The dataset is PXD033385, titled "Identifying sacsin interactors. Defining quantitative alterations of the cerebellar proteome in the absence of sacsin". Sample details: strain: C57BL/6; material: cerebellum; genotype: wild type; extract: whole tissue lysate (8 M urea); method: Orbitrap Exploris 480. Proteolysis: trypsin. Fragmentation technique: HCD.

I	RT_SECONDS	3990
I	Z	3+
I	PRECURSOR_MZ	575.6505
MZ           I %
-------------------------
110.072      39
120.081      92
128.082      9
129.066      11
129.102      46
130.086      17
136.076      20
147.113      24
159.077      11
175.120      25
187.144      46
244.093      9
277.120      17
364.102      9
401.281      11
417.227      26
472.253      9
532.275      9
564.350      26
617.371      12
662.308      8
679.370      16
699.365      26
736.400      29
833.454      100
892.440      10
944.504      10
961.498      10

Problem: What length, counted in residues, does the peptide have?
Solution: 14 residues in total.

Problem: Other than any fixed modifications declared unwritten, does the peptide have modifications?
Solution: No.

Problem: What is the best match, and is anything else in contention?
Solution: LKFEVFQPGDYIIR
Conf.: high, 99%

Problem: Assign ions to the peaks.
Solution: 120.081 is Imm-F | 136.076 is Imm-Y | 175.120 is y1 | 277.120 is FE internal | 401.281 is y3 | 417.227 is y7(2+) | 472.253 is y8-H2O(2+) | 564.350 is y4 | 617.371 is b5 | 679.370 is y5 | 736.400 is y6 | 833.454 is y7 | 961.498 is y8

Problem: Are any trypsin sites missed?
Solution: Yes: after K2 (1 in all).

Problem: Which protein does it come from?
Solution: Potassium/sodium hyperpolarization-activated cyclic nucleotide-gated channel 2 (HCN2, Q9UL51, Homo sapiens), residues 560 to 573; the same sequence is also encoded elsewhere (other genes: 1).

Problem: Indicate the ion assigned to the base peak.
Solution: The m/z 833.454 peak is y7, meaning the last 7 residues (PGDYIIR), charge 1+.

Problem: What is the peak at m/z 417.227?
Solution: m/z 417.227 represents y7(2+), namely the last 7 residues (PGDYIIR), charge 2+.